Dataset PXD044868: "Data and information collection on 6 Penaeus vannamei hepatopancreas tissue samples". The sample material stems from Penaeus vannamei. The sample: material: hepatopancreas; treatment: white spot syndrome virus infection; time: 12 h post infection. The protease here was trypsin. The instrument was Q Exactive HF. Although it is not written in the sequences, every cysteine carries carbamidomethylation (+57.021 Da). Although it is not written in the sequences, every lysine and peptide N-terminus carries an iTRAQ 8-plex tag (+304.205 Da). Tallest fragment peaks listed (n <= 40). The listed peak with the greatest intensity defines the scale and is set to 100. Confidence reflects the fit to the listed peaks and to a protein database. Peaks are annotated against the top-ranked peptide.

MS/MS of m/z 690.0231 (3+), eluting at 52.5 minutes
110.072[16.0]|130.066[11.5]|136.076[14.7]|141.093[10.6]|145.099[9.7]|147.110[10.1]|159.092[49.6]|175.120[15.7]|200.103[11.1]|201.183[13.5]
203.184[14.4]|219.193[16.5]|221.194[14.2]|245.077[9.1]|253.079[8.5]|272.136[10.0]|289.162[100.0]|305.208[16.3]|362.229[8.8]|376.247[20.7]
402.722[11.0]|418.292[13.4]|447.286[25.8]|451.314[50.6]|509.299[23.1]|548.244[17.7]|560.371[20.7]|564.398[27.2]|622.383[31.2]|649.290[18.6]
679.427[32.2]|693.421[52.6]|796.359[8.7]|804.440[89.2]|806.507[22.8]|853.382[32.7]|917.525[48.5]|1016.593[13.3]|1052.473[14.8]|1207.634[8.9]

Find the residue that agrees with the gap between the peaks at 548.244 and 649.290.
For a gap of 101.046, the match is threonine (T), with residue mass 101.048.

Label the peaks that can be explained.
- y1, 175.12
- y2, 289.16
- y5, 548.24
- y6, 649.29
- y7, 796.36
- y8, 853.38
- y10, 1052.47
- b1, 376.25
- b2, 447.29
- b3, 560.37
- b5, 804.44
- b6, 917.53
- b7, 1016.59
- y2-NH3, 272.14
- int(AQ), 200.10
- int(ED), 245.08

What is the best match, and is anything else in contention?
AALEDLVAQGFTGSN(deam)NR (0.98)

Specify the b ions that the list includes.
b1, b2, b3, b5, b6 and b7.

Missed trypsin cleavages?
Missed cleavages: none.

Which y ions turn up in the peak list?
y1, y2, y5, y6, y7, y8 and y10.

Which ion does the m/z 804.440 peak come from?
The annotation at m/z 804.440 is b5, which stands for the first 5 residues (AALED), charge 1+.